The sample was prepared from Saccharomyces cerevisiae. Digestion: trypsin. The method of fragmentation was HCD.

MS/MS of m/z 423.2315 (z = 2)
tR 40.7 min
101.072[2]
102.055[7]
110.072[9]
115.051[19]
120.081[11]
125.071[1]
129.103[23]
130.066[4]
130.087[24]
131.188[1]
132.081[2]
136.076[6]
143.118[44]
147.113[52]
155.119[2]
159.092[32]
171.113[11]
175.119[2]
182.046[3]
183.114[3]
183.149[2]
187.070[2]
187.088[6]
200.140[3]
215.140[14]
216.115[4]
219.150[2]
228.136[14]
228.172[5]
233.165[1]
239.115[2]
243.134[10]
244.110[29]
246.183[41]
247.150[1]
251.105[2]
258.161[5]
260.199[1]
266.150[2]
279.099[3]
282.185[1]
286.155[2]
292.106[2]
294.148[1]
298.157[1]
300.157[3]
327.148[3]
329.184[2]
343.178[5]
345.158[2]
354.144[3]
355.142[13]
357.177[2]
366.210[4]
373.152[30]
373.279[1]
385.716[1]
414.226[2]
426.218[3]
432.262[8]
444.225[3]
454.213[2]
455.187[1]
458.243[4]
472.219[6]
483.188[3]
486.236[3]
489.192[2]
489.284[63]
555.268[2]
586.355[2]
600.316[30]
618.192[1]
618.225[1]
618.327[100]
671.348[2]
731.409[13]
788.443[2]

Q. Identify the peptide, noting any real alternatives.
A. GGLEGWVK [near certain]

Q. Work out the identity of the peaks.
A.
147.113 y1
246.183 y2
432.262 y3
489.284 y4
618.327 y5
731.409 y6
366.210 y6 2+
115.051 b2
228.136 b3
357.177 b4
129.103 y1-H2O
130.087 y1-NH3
228.172 y2-H2O
600.316 y5-H2O
385.716 y7-H2O 2+
200.140 a3
329.184 a4
414.226 precursor-H2O 2+
143.118 int. GL-CO
171.113 int. GL
215.140 int. LE-CO
216.115 int. GW-CO
243.134 int. LE
244.110 int. GW
258.161 int. WV-CO
286.155 int. WV
300.157 int. GLE
343.178 int. GWV
355.142 int. EGW-H2O
373.152 int. EGW
472.219 int. EGWV
486.236 int. LEGW
102.055 E immonium
159.092 W immonium

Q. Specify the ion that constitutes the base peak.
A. Ion y5 is the peak at m/z 618.327: the last 5 residues (EGWVK), charge 1+.

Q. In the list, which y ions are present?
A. y1, y2, y3, y4, y5 and y6.

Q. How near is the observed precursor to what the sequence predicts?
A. Theoretical m/z = 423.2294, thus error = +4.9 ppm.

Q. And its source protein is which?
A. Homoaconitase, mitochondrial (LYS4, P49367), residues 683 to 690.